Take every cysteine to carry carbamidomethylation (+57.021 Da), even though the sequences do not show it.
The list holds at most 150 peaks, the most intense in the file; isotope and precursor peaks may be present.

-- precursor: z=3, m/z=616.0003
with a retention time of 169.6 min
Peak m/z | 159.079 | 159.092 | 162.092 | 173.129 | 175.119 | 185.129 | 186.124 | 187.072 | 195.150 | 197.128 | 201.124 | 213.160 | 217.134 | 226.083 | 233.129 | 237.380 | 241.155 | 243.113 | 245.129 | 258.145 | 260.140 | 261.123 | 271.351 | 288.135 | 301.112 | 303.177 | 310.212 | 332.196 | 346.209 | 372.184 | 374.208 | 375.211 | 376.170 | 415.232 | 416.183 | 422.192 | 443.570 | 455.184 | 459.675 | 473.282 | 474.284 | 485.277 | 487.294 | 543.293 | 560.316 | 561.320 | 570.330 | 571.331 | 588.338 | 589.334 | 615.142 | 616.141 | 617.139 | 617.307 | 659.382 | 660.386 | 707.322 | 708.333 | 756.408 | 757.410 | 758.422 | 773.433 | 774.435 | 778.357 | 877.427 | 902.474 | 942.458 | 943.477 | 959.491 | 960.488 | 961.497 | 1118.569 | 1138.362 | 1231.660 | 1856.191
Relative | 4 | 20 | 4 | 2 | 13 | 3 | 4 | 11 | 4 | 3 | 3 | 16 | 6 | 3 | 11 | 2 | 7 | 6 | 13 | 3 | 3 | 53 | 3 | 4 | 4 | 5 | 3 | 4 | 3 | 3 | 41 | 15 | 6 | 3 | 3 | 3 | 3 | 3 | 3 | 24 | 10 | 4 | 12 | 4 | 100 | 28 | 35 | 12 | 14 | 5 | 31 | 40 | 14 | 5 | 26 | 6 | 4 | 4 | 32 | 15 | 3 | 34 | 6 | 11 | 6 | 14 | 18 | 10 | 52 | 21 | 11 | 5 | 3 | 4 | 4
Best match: [+42.0106]-FALITWIGENVSGLQR
Posterior probability: 99%
Chemical formula: C85H132N22O24
Monoisotopic mass: 1844.9785 Da
From protein: Coactosin-like protein (COTL1, Q14019)
Protein positions: 76-91
Assigned peaks: 159.092 = Imm-W, 162.092 = a1, 175.119 = y1, 185.129 = AL internal, 187.072 = GE internal, 233.129 = a2, 243.113 = b2-H2O, 258.145 = SGL internal, 260.140 = TW-CO internal, 261.123 = b2, 288.135 = TW internal, 301.112 = GEN internal, 303.177 = y2, 346.209 = a3, 374.208 = b3, 375.211 = b3 13C, 473.282 = y4, 474.284 = y4 13C, 487.294 = b4, 543.293 = y5-NH3, 560.316 = y5, 561.320 = y5 13C, 570.330 = b5-H2O, 571.331 = b5-H2O 13C, 588.338 = b5, 659.382 = y6, 660.386 = y6 13C, 756.408 = b6-H2O, 757.410 = b6-H2O 13C, 773.433 = y7, 774.435 = y7 13C, 902.474 = y8, 942.458 = y9-NH3, 959.491 = y9, 960.488 = y9 13C, 961.497 = y9 13C2

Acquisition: The sample was obtained from Homo sapiens. Digestion enzyme: trypsin. Method used for fragmentation: HCD.